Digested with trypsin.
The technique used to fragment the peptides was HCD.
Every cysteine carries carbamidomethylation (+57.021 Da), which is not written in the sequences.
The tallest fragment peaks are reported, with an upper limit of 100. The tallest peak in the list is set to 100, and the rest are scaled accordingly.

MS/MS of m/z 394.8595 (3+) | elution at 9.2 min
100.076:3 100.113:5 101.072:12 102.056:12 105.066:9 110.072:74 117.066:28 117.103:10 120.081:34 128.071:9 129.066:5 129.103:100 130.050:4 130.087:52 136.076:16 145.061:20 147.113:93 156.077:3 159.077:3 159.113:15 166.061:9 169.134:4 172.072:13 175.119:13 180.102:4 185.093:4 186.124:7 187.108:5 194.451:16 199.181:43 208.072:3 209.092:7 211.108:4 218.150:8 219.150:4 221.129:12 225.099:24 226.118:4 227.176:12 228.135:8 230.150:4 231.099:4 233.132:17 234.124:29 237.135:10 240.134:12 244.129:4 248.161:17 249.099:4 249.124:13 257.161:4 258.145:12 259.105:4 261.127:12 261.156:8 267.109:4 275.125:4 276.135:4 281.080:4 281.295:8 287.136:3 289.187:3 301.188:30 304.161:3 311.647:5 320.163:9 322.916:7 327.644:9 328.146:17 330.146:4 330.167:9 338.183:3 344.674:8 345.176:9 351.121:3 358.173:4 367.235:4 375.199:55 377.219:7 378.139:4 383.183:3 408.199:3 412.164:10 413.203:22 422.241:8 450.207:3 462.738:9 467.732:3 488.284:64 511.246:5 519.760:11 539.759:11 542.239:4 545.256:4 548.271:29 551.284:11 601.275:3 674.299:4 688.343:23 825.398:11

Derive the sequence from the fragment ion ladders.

The 3+ precursor at m/z 394.8595 corresponds to a neutral mass of 1181.557 Da.

From the C-terminus, the y series, with water plus one proton (19.018) as its origin:
y1 147.113: +128.095 = K
y3 422.241: +275.128 = a mass that would fit F + Q, or K + M(+15.99)
y4 551.284: +129.043 = perhaps E
y5 688.343: +137.059 = H
y6 825.398: +137.055 = H
From the end of the y ladder to the whole peptide (MH+): 357.17 = a gap, not read here

Starting from a proton (1.007), the b series reads from the N-terminus:
b2 145.061: +144.054 = a mass that would fit G + S
b3 259.105: +114.044 = N
b4 358.173: +99.068 = V

What the steps support is [gap 144.054]NVHH[gap 129.043][gap 275.128]K; they leave the rest open.

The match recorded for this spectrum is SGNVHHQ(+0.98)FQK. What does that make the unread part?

SG accounts for the 144.054 gap (calc. 144.053).
Q(+0.98) accounts for the 129.043 gap (calc. 129.043).
FQ accounts for the 275.128 gap (calc. 275.127).
Peptide mass: 1181.558 Da (calculated).

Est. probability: 0.98
Identified fragments: y1-H2O 129.103; y1 147.113; immonium H 110.072; y1-NH3 130.087; immonium F 120.081; y9^2+ 548.271; a2 117.066; y5 688.343; y6^2+ 413.203; b2 145.061; immonium Q 101.072; y2-NH3 258.145; y4 551.284; y6 825.398; y9-NH3^2+ 539.759; y8^2+ 519.760; y7^2+ 462.738; y5^2+ 344.674; y3 422.241; y8-NH3^2+ 511.246; b3 259.105; b4 358.173; y2-H2O 257.161; int(HQ(+0.98)FQ) 542.239; int(GNVH) 408.199